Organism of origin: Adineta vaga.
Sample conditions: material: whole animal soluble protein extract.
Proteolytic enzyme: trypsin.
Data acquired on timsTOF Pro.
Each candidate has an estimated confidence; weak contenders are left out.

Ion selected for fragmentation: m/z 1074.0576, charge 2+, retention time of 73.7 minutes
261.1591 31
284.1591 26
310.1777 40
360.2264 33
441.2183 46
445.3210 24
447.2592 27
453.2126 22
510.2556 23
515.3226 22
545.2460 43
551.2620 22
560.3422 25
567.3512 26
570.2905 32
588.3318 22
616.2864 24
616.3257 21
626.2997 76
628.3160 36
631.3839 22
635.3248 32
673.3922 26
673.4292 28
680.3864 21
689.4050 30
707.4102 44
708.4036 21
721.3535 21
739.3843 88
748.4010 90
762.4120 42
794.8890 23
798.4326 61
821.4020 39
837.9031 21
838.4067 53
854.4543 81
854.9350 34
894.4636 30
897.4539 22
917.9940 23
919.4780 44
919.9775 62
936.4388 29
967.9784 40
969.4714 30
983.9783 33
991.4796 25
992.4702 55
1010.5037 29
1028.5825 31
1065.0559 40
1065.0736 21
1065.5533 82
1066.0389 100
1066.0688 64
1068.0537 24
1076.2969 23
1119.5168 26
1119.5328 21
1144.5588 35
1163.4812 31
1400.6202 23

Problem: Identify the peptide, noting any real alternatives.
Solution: {"LVFISFLAHQHDLGQMYK": "99%"}

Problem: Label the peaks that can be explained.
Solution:
310.18 → y2+ +YK
441.22 → y3+ +M
626.30 → y5+ +GQ
739.38 → y6+ +L
991.48 → y8+ +HD
1119.53 → y9+ +Q
837.90 → y14++
894.46 → y15++ +I
967.98 → y16++ +F
360.23 → b3+ +LVF
560.34 → b5+ +IS
707.41 → b6+ +F
1028.58 → b9+ +LAH
919.48 → b16++
551.26 → y9-H2O++
689.41 → b6-H2O+
1065.06 → precursor-H2O++
1065.55 → precursor-NH3++
447.26 → internal VFIS
919.98 → b16++ isotope